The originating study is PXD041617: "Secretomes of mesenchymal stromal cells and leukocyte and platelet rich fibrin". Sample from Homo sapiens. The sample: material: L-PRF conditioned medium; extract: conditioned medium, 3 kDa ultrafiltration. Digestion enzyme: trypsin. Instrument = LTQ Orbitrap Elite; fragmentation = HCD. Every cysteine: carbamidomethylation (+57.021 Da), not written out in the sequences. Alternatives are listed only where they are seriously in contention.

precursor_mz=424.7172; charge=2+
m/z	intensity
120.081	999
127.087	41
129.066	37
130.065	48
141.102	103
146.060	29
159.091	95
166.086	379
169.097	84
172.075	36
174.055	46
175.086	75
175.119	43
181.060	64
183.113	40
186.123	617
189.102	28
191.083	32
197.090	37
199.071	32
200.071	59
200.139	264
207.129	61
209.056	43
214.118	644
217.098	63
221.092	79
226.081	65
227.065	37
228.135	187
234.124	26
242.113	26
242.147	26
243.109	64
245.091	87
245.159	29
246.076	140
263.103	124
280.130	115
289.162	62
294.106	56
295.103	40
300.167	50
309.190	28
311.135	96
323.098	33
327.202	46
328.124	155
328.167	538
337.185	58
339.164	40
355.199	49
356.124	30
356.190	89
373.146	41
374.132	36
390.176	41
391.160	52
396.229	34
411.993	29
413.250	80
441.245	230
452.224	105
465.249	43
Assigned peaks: 120.081 immonium F | 214.118 b2 | 186.123 a2 | 166.086 y1 | 200.139 internal-NI-28 | 441.245 b4 | 228.135 internal-NI | 263.103 y2-17 | 280.130 y2 | 311.135 b3-17 | 356.190 internal-NIQ | 413.250 a4 | 243.109 internal-QN | 391.160 y3-17 | 300.167 a3 | 327.202 internal-VNI | 390.176 y3-18 | 197.090 b2-17 | 242.147 internal-IQ
Possible identities: {"NVNIQNF": "95%"}
Calculated mass: 847.4188 Da
Precursor error: +1.2 ppm
Matched intensity: 59%
Neutral mass: 847.420 Da
Termini: one end was not made by the enzyme